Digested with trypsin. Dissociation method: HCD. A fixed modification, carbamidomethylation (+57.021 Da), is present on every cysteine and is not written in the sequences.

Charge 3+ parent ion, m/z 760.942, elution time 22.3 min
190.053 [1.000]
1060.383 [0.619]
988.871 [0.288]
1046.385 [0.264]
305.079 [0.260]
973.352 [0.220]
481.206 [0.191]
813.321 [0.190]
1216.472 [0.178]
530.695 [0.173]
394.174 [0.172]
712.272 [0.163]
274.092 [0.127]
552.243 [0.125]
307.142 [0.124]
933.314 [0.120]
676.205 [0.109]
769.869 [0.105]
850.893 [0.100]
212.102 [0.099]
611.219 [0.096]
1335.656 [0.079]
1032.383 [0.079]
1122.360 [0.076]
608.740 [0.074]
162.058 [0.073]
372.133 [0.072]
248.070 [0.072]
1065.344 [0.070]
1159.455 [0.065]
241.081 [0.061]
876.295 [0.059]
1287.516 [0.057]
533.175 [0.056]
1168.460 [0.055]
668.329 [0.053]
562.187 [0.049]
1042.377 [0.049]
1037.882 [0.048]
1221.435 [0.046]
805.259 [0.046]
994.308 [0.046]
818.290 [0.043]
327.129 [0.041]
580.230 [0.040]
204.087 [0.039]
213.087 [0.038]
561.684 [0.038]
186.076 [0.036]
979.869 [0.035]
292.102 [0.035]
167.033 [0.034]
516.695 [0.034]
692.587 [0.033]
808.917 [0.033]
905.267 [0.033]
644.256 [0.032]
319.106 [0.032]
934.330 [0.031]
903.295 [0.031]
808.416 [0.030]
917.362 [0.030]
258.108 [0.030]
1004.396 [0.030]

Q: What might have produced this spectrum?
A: (ac)-M(ox)DPNCSCAAGVSCTCASSCK
Confidence: 0.99
Runners-up: none close

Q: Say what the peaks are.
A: y2 at 307.142 | y3 at 394.174 | y4 at 481.206 | y5 at 552.243 | y6 at 712.272 | y7 at 813.321 | y8 at 973.352 | y9 at 1060.383 | y9 2+ at 530.695 | y10 at 1159.455 | y10 2+ at 580.230 | y11 at 1216.472 | y11 2+ at 608.740 | y12 at 1287.516 | y12 2+ at 644.256 | y18 2+ at 988.871 | y19 2+ at 1046.385 | b1 at 190.053 | b2 at 305.079 | b5 at 676.205 | b8 at 994.308 | b9 at 1065.344 | b10 at 1122.360 | b11 at 1221.435 | y9-H2O at 1042.377 | y18-H2O 2+ at 979.869 | b2-CH4SO at 241.081 | a1 at 162.058 | PN internal at 212.102 | DP internal at 213.087 | CS internal at 248.070 | SCA internal at 319.106 | DPN internal at 327.129 | PNC internal at 372.133

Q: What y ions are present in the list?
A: y2, y3, y4, y5, y6, y7, y8, y9, y10, y11, y12, y18 and y19.

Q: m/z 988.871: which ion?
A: m/z 988.871 is due to y18 2+, that is, the last 18 residues (PNCSCAAGVSCTCASSCK), charge 2+.

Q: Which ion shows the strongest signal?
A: The peak at m/z 190.053 is assigned to b1, which represents the first residue (M), charge 1+.

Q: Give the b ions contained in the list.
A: b1, b2, b5, b8, b9, b10 and b11.